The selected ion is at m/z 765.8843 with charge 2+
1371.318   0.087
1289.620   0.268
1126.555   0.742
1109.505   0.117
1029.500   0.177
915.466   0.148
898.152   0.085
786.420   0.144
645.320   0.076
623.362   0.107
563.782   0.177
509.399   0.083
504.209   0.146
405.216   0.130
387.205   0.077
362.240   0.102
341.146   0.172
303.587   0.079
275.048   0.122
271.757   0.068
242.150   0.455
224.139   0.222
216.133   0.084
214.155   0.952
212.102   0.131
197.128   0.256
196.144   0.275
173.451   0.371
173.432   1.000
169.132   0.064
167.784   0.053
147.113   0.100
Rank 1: QIYPNEYNFSKK (prob. 99%)
Modified residues: none | Formula: C71H103N17O21 | Matched intensity: 62% | Backbone bonds with an ion: 8 of 11 | Measured neutral mass: 1529.754 Da
Annotated peaks:
| m/z | ion |
|---|---|
| 147.113 | y1 |
| 362.240 | y3 |
| 623.362 | y5 |
| 786.420 | y6 |
| 915.466 | y7 |
| 1029.500 | y8 |
| 1126.555 | y9 |
| 563.782 | y9^2+ |
| 1289.620 | y10 |
| 645.320 | y10^2+ |
| 242.150 | b2 |
| 405.216 | b3 |
| 224.139 | b2-18 |
| 387.205 | b3-18 |
| 214.155 | a2 |
| 212.102 | int PN |
| 216.133 | int SK |
| 341.146 | int PNE |
| 504.209 | int YPNE |

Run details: Taxon: Clostridioides difficile 630. Sample conditions: strain: 630; material: cell lysate; extract: RNA-bait pull-down eluate (streptavidin beads). The peptides result from digestion with trypsin. Note that the data were acquired on Orbitrap Fusion with HCD fragmentation.